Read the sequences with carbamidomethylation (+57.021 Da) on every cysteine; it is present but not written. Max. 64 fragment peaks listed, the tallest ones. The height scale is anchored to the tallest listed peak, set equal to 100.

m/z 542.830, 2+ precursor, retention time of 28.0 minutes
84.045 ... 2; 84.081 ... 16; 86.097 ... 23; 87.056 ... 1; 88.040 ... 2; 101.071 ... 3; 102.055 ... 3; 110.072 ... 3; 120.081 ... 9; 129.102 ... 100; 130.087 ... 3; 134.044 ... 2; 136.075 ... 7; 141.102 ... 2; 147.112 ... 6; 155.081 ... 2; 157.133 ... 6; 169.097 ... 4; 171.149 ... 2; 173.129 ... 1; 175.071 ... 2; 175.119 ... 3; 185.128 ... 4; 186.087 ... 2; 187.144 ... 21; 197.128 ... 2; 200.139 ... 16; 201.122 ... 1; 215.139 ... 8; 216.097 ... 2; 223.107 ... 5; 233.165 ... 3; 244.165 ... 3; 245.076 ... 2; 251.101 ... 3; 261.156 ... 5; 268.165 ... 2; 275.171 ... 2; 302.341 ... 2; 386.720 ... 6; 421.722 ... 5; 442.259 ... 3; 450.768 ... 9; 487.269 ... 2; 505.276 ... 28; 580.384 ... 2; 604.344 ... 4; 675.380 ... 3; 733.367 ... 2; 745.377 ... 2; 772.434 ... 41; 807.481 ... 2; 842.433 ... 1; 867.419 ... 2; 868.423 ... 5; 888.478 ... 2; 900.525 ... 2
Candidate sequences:
1. LAKPAVPFGGK	secure, 99%
PTMs: none
Formula: C52H85N13O12
Calculated monoisotopic mass: 1083.6441 Da
Share of listed intensity explained: 68%
Backbone bonds with an ion: 7 of 10
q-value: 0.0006
Neutral mass: 1083.645 Da
Order not fixed by the main ion series: L1-A2, P7-F8
Peaks accounted for:
y1: 147.112
y3: 261.156
y5: 505.276
y6: 604.344
y7: 675.380
y8: 772.434
y8++: 386.720
y9: 900.525
y9++: 450.768
b2: 185.128
b6: 580.384
y1-H2O: 129.102
y1-NH3: 130.087
y9-NH3++: 442.259
b8-NH3: 807.481
a2: 157.133
PAV internal: 268.165
imm K-NH3: 84.081
imm L/I: 86.097
imm F: 120.081

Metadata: Proteins were subjected to digestion with trypsin.